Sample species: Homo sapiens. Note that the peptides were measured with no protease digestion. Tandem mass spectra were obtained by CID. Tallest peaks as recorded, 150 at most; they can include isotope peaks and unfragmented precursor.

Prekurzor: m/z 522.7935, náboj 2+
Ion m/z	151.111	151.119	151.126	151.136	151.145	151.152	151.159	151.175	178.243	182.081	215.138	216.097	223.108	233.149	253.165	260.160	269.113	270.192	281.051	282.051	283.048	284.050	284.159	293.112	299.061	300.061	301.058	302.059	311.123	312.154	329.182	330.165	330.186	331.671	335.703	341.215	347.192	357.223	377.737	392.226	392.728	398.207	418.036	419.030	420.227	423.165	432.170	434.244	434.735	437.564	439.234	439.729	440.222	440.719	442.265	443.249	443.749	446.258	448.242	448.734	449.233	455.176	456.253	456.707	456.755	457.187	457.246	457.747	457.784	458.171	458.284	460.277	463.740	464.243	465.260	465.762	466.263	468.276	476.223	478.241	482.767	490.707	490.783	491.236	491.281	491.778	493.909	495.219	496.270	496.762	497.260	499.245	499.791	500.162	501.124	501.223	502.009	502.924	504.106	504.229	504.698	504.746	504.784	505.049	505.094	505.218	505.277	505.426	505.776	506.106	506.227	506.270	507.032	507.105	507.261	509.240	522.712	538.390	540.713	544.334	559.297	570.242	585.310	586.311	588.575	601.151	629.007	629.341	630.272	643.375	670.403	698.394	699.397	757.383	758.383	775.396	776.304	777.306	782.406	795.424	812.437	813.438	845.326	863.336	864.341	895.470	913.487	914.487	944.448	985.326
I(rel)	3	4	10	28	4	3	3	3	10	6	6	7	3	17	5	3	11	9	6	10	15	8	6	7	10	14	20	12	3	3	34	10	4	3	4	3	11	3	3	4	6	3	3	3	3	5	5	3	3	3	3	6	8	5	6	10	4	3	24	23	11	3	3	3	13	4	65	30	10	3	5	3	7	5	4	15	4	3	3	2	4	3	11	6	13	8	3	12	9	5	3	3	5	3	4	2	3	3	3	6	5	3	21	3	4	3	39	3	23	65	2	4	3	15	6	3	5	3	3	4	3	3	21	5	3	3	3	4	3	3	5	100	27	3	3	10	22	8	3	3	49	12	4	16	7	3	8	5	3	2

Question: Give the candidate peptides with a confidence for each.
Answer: IRSNNINTL
P(correct): 99%

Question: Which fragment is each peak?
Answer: 215.14 y2-H2O, 216.10 internal-NT, 233.15 y2, 253.17 b2-NH3, 270.19 b2, 329.18 y3-H2O, 330.17 y3-NH3, 330.19 y3-H2O M+1, 347.19 y3, 357.22 b3, 398.21 b7-NH3++, 442.27 y4-H2O, 443.25 y4-NH3, 448.24 b8-H2O++, 448.73 b8-NH3++, 449.23 b8-NH3++ M+1, 457.25 b8++, 457.75 b8++ M+1, 460.28 y4, 585.31 b5, 586.31 b5 M+1, 670.40 a6, 698.39 b6, 699.40 b6 M+1, 757.38 y7-H2O, 758.38 y7-H2O M+1, 775.40 y7, 812.44 b7, 813.44 b7 M+1, 895.47 b8-H2O, 913.49 b8, 914.49 b8 M+1

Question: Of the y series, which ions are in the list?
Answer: y2, y3, y4 and y7.